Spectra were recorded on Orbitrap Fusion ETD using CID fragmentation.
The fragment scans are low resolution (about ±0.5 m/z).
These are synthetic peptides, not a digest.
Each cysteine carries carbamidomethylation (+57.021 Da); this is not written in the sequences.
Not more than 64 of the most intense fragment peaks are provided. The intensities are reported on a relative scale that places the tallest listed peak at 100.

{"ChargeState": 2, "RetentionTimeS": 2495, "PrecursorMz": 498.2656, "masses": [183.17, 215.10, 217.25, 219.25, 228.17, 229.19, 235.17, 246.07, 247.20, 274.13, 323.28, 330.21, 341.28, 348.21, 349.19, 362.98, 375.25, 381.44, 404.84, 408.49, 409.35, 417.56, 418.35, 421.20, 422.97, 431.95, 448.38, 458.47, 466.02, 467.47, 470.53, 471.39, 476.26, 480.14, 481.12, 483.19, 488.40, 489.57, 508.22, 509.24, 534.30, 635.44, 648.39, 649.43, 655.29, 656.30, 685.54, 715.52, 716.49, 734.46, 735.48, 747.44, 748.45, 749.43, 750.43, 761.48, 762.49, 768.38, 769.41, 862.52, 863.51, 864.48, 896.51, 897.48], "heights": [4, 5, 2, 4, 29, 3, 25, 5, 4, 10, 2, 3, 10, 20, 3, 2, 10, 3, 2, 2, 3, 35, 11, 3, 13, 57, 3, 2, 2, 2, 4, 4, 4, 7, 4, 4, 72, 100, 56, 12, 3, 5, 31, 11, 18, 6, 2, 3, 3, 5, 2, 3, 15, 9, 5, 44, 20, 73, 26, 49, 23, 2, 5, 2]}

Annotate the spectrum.
m/z 235.17: y(2) +TD
m/z 348.21: y(3) +L
m/z 508.22: y(4) +C
m/z 655.29: y(5) +F
m/z 768.38: y(6) +L
m/z 896.51: y(7) +K
m/z 228.17: b(2) +VK
m/z 341.28: b(3) +L
m/z 488.40: b(4) +F
m/z 648.39: b(5) +C
m/z 761.48: b(6) +L
m/z 862.52: b(7) +T
m/z 431.95: b(7)++
m/z 330.21: y(3)-H2O
m/z 323.28: b(3)-H2O
m/z 489.57: p-H2O++
m/z 509.24: y(4) iso1
m/z 649.43: b(5) iso1
m/z 656.30: y(5) iso1
m/z 762.49: b(6) iso1
m/z 769.41: y(6) iso1
m/z 863.51: b(7) iso1
m/z 897.48: y(7) iso1

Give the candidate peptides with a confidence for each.
VKLFCLTD, probability 99%

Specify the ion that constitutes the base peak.
m/z 489.57 is assigned as p-H2O++, that is, the whole peptide after loss of water.

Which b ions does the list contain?
b2, b3, b4, b5, b6 and b7.

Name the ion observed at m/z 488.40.
Ion: b(4). m/z: 488.40. Corresponds to the first 4 residues (VKLF), charge 1+.